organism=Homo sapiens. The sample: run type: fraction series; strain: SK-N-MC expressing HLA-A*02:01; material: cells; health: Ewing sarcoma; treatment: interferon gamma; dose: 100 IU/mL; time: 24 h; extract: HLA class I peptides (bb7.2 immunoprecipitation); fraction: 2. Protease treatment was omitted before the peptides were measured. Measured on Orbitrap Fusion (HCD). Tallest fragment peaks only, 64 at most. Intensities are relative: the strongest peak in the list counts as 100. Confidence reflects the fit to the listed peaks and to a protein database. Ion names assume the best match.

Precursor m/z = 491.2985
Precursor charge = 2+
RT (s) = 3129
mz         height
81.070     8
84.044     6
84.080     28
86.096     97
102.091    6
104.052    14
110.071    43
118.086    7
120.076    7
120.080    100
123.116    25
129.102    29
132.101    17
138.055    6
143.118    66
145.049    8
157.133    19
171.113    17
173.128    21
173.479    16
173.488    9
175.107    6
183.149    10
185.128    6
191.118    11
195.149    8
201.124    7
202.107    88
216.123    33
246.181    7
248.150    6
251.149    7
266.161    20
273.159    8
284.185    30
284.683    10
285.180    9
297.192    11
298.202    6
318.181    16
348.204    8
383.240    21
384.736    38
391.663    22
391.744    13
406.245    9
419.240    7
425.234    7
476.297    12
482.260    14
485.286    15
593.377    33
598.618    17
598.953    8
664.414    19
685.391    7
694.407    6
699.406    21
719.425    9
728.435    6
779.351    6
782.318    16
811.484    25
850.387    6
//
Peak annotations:
| m/z | ion |
|---|---|
| 118.086 | y1+ +V |
| 246.181 | y2+ +K |
| 383.240 | y3+ +H |
| 593.377 | y5+ +PI |
| 297.192 | y5++ |
| 664.414 | y6+ +A |
| 811.484 | y7+ +F |
| 406.245 | y7++ |
| 171.113 | b2+ +GL |
| 318.181 | b3+ +F |
| 143.118 | a2+ |
| 348.204 | PIH internal |
| 419.240 | APIH internal |
| 476.297 | PIHK internal |
| 84.080 | imm(K-NH3) |
| 86.096 | imm(L/I) |
| 110.071 | imm(H) |
| 120.080 | imm(F) |
Top hit: GLFAPIHKV (0.99)
Elemental formula: C48H76N12O10; Monoisotopic mass: 980.5807 Da; Error: +1.7 ppm; Bonds covered: 6 of 8; Taxon: Homo sapiens